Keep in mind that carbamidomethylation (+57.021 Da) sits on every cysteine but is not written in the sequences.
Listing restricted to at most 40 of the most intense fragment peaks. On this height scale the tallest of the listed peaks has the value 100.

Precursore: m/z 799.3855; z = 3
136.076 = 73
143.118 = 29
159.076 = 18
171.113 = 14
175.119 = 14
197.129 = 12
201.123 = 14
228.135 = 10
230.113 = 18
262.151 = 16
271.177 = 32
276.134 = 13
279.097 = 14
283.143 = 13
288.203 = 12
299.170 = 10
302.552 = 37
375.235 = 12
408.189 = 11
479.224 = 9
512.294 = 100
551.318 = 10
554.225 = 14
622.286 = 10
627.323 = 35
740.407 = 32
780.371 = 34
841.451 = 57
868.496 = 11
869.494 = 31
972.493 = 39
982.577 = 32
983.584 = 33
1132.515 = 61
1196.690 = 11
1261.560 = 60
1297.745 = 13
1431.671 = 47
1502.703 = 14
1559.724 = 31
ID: AGFYDIGIGAGLECMTLDHISR
Match probability: 99%
PTMs: only the fixed ones; Precursor mass error: +1.9 ppm; Protein: acetyl-CoA C-acyltransferase (KK1_011941, A0A151TF80); Position in protein: 158-179; Measured neutral mass: 2395.135 Da; Stretches of unproven order: A1-F3, Y4-D5, I6-I8, G11-L12
Interpreted peaks:
136.076 = 73 imm(Y)
143.118 = 29 IG-CO internal
159.076 = 18 n/a
171.113 = 14 IG internal
175.119 = 14 y1
197.129 = 12 n/a
201.123 = 14 IS internal
228.135 = 10 GIG internal
230.113 = 18 n/a
262.151 = 16 y2
271.177 = 32 n/a
276.134 = 13 b3
279.097 = 14 YD internal
283.143 = 13 n/a
288.203 = 12 n/a
299.170 = 10 GIGA internal
302.552 = 37 n/a
375.235 = 12 y3
408.189 = 11 n/a
479.224 = 9 n/a
512.294 = 100 y4
551.318 = 10 n/a
554.225 = 14 b5
622.286 = 10 y10-H2O++
627.323 = 35 y5
740.407 = 32 y6
780.371 = 34 y14++
841.451 = 57 y7
868.496 = 11 n/a
869.494 = 31 n/a
972.493 = 39 y8
982.577 = 32 n/a
983.584 = 33 n/a
1132.515 = 61 y9
1196.690 = 11 n/a
1261.560 = 60 y10
1297.745 = 13 n/a
1431.671 = 47 y12
1502.703 = 14 y13
1559.724 = 31 y14

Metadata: Sampled organism(s): Cajanus cajan. Leaf proteomes of pod borer susceptible Cajanus cajan and resistant wild relative Cajanus platycarpus are compared after Helicoverpa armigera herbivory. The design likely includes control and herbivore-fed leaves at time points such as 96 h. Sample conditions: material: leaf. Enzyme used for proteolysis: trypsin. Instrument: Q Exactive HF.